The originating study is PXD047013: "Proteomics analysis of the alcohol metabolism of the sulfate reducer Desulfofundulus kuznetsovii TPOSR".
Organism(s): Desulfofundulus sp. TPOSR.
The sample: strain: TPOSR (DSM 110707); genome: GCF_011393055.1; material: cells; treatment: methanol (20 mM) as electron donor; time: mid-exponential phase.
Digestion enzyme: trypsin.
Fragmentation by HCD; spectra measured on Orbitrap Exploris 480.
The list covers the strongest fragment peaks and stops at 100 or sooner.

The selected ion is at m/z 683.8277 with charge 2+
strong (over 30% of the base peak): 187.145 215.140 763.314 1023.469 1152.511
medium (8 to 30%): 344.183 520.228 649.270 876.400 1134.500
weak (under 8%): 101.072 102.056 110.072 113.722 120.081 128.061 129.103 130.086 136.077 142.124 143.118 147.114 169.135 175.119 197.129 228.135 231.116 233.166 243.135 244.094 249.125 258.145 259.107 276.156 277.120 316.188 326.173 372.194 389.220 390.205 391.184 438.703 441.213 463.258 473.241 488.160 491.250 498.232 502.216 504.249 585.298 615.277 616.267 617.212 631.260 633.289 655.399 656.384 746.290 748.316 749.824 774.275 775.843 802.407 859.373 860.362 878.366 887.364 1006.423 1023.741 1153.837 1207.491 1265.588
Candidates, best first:
* TLEFLNEEDEK 99%
Theoretical neutral mass: 1365.6300 Da | Error: +7.9 ppm | Share of listed intensity explained: 86% | Backbone bonds with an ion: 10 of 10 | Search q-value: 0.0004 | Source protein: NAD(P)H-flavin reductase (SAMN02745219_00969, A0A1M6DM10) | Location: 28-38 | Residues the ladder does not order: none
Annotated peaks: 102.056 (imm(E)), 120.081 (imm(F)), 129.103 (y1-H2O), 130.086 (y1-NH3), 147.114 (y1), 187.145 (a2), 197.129 (b2-H2O), 215.140 (b2), 228.135 (int LN), 243.135 (int LE), 244.094 (int NE), 249.125 (int EF-CO), 258.145 (y2-H2O), 259.107 (int EF-H2O), 276.156 (y2), 277.120 (int EF), 316.188 (a3), 326.173 (b3-H2O), 344.183 (b3), 372.194 (int LEF-H2O), 390.205 (int LEF), 391.184 (y3), 438.703 (y7++), 463.258 (a4), 473.241 (b4-H2O), 491.250 (b4), 502.216 (y4-H2O), 504.249 (int EFLN), 520.228 (y4), 631.260 (y5-H2O), 649.270 (y5), 746.290 (y6-NH3), 763.314 (y6), 859.373 (y7-NH3), 876.400 (y7), 1023.469 (y8), 1134.500 (y9-H2O), 1152.511 (y9), 1265.588 (y10)